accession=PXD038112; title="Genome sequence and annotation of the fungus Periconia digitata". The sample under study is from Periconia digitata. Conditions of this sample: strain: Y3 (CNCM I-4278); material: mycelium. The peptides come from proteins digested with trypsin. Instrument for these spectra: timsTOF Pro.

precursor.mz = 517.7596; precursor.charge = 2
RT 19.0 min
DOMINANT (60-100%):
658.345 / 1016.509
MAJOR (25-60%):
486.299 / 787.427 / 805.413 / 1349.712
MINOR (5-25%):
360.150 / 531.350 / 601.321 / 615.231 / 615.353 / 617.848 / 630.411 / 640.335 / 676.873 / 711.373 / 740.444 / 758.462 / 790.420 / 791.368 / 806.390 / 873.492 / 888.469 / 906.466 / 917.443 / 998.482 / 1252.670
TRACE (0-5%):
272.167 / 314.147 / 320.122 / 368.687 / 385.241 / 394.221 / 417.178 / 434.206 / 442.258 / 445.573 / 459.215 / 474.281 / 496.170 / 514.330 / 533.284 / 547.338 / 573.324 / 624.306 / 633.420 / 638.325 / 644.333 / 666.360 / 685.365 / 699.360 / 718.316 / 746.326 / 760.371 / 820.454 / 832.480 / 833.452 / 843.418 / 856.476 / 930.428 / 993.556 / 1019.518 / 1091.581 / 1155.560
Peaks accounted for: 272.167 = y2 +PR, 486.299 = y4 +TL, 601.321 = y5 +D, 658.345 = y6 +G, 805.413 = y7 +F, 906.466 = y8 +T, 434.206 = b4, 640.335 = y6-H2O, 888.469 = y8-H2O, 360.150 = b3-NH3, 417.178 = b4-NH3, 746.326 = b7-NH3, 320.122 = FGD internal
Best match: QTFGDTLPR 0.99
Chemical formula: C45H71N13O15 | Calculated monoisotopic mass: 1033.5193 Da | Explained intensity: 35% | Cleavages seen: 6 of 8 | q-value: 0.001 | Organism: Periconia digitata | Observed mass: 1033.505 Da | Order not fixed by the main ion series: T6-L7, P8-R9